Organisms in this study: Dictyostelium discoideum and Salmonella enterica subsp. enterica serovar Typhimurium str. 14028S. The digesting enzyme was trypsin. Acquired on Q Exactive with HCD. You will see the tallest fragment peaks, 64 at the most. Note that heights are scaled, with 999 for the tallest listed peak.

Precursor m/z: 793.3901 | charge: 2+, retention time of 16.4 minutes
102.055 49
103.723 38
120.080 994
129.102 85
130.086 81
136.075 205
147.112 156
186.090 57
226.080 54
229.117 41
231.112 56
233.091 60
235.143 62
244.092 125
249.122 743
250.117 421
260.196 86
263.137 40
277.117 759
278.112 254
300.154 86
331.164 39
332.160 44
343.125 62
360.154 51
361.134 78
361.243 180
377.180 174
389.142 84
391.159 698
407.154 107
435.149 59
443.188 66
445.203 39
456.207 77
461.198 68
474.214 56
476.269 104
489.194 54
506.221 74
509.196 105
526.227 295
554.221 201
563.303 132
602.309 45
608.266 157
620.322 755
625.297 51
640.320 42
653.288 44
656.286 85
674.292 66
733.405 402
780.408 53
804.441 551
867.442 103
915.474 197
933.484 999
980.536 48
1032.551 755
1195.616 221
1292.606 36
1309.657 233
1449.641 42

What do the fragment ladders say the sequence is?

Precursor m/z 793.3901 at 2+ works out to 1584.766 Da neutral mass.

y-ion ladder, read starting at the C-terminus, from H2O plus a proton (19.018):
y1 147.112: +128.094 = K
y2 260.196: +113.084 = L/I
y3 361.243: +101.047 = T
y4 476.269: +115.026 = D
y5 563.303: +87.034 = S
y6 620.322: +57.019 = G
y7 733.405: +113.083 = L/I
y8 804.441: +71.036 = A
y9 933.484: +129.043 = E
y10 1032.551: +99.067 = V
y11 1195.616: +163.065 = Y
y12 1309.657: +114.041 = N
MH+ minus the last y ion: 276.12 = possibly E + F

b series, N-terminal residue first, counted from a proton (1.007):
b2 277.117: +276.110 = possibly E + F
b3 391.159: +114.042 = N
b4 554.221: +163.062 = Y
b5 653.288: +99.067 = V

That gives [276.110 Da]NYVEALGSDTLK; these steps do not settle the rest. L is written for L/I.

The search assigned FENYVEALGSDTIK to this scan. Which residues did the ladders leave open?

- FE: calculated 276.111, observed 276.110
The whole peptide comes to 1584.767 Da, against 1584.766 measured.

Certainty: 99%
Fragment annotation: 102.055 [E immonium]; 120.080 [F immonium]; 129.102 [y_1-H2O]; 130.086 [y_1-NH3]; 136.075 [Y immonium]; 147.112 [y_1]; 226.080 [int(EN-H2O)]; 229.117 [int(VE)]; 235.143 [int(YV-CO)]; 244.092 [int(EN)]; 249.122 [a_2]; 250.117 [int(NY-CO)]; 260.196 [y_2]; 263.137 [int(YV)]; 277.117 [b_2]; 278.112 [int(NY)]; 300.154 [int(VEA)]; 361.134 [int(GSDT)]; 361.243 [y_3]; 377.180 [int(NYV)]; 389.142 [int(ENY-H2O)]; 391.159 [b_3]; 407.154 [int(ENY)]; 476.269 [y_4]; 506.221 [int(ENYV)]; 526.227 [a_4]; 554.221 [b_4]; 563.303 [y_5]; 602.309 [y_6-H2O]; 620.322 [y_6]; 625.297 [a_5]; 653.288 [b_5]; 733.405 [y_7]; 804.441 [y_8]; 915.474 [y_9-H2O]; 933.484 [y_9]; 1032.551 [y_10]; 1195.616 [y_11]; 1309.657 [y_12]